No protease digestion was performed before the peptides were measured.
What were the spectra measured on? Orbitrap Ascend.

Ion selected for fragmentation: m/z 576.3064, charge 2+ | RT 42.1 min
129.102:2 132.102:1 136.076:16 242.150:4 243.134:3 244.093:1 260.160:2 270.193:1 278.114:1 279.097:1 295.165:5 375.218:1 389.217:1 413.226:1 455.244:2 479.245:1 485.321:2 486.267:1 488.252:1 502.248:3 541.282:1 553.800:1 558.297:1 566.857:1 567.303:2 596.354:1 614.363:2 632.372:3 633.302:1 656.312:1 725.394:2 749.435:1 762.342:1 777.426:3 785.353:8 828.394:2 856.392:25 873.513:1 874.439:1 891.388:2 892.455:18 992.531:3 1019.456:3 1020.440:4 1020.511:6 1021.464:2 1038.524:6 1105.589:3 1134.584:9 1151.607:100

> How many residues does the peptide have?
Length: 9 residues.

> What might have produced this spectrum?
RLSKEYDQL [confident, 99%]

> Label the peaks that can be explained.
1151.607 → parent
892.455 → b7
136.076 → Y immonium
1020.511 → b8
242.150 → y2-18
243.134 → y2-17
777.426 → b6
502.248 → b8-17^2
614.363 → b5
567.303 → parent-18^2
485.321 → b4
260.160 → y2
132.102 → y1
749.435 → a6
874.439 → b7-18
270.193 → b2
596.354 → b5-18
389.217 → b6^2